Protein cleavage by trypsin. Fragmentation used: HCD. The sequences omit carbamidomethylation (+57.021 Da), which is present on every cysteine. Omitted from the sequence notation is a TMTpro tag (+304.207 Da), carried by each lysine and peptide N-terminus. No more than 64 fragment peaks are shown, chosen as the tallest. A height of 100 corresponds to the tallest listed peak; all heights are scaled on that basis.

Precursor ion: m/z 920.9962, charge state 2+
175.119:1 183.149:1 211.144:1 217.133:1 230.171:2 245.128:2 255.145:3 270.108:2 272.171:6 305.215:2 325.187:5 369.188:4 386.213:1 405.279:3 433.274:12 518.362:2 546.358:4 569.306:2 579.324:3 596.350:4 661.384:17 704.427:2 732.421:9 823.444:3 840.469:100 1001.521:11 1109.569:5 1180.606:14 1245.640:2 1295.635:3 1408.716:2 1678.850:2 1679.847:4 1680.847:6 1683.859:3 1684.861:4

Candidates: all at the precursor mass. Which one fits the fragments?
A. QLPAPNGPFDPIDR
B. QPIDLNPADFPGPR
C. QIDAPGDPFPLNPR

QIDAPGDPFPLNPR, candidate C. How many b and y ions does each candidate match? 5 for A, 4 for B and 15 for C.

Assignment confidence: firm
Fragment assignments:
* 175.119 = y1+
* 272.171 = y2+
* 386.213 = y3+
* 596.350 = y5+
* 840.469 = y7+
* 1109.569 = y10+
* 1180.606 = y11+
* 1295.635 = y12+
* 1408.716 = y13+
* 433.274 = b1+
* 546.358 = b2+
* 661.384 = b3+
* 732.421 = b4+
* 1001.521 = b7+
* 1245.640 = b9+
* 255.145 = y2-NH3+
* 369.188 = y3-NH3+
* 579.324 = y5-NH3+
* 823.444 = y7-NH3+
* 405.279 = a1+
* 518.362 = a2+
* 704.427 = a4+
* 183.149 = int(PL-CO)
* 211.144 = int(PL)
* 217.133 = int(PF-CO)
* 245.128 = int(PF)
* 270.108 = int(PGD)
* 325.187 = int(PLN)
* 569.306 = int(PFPLN)
* 305.215 = whole tag